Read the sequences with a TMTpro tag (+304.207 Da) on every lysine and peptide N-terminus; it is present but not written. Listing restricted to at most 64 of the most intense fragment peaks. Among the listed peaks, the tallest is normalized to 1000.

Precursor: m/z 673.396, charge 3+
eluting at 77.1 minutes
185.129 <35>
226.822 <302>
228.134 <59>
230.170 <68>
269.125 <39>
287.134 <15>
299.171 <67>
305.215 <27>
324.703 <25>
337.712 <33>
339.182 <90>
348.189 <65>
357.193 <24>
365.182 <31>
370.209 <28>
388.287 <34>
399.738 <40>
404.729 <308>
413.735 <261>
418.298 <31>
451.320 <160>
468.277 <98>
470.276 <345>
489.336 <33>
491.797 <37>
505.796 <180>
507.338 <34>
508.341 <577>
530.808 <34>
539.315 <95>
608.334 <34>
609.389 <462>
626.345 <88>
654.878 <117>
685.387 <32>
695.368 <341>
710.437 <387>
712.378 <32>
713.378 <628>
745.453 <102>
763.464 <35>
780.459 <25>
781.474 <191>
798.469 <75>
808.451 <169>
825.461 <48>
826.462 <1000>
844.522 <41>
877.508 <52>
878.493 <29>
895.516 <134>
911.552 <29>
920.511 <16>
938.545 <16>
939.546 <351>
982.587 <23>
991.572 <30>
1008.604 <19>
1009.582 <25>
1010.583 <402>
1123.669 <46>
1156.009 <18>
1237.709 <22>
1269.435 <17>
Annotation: 451.320 is y1 +K, 508.341 is y2 +G, 609.389 is y3 +T, 710.437 is y4 +T, 781.474 is y5 +A, 895.516 is y6 +N, 1008.604 is y7 +L, 468.277 is b1 +Y, 539.315 is b2 +A, 626.345 is b3 +S, 713.378 is b4 +S, 826.462 is b5 +I, 939.546 is b6 +L, 1010.583 is b7 +A, 1123.669 is b8 +L, 1237.709 is b9 +N, 763.464 is y5-H2O, 877.508 is y6-H2O, 878.493 is y6-NH3, 991.572 is y7-NH3, 608.334 is b3-H2O, 695.368 is b4-H2O, 808.451 is b5-H2O, 685.387 is a4, 798.469 is a5, 911.552 is a6, 982.587 is a7, 185.129 is internal LA, 228.134 is internal LN, 269.125 is internal NAT-H2O, 287.134 is internal NAT, 299.171 is internal ALN, 370.209 is internal ALNA, 305.215 is whole tag
First choice: YASSILALNATTGK, 99%
Modifications: only the fixed ones
Elemental formula: C78[13C]14H154N18[15N]4O27
Theoretical neutral mass: 2017.1705 Da
Share of listed intensity explained: 70%
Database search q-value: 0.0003
Residues the ladder does not order: none

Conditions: enzyme=trypsin. The instrument was Orbitrap Fusion Lumos.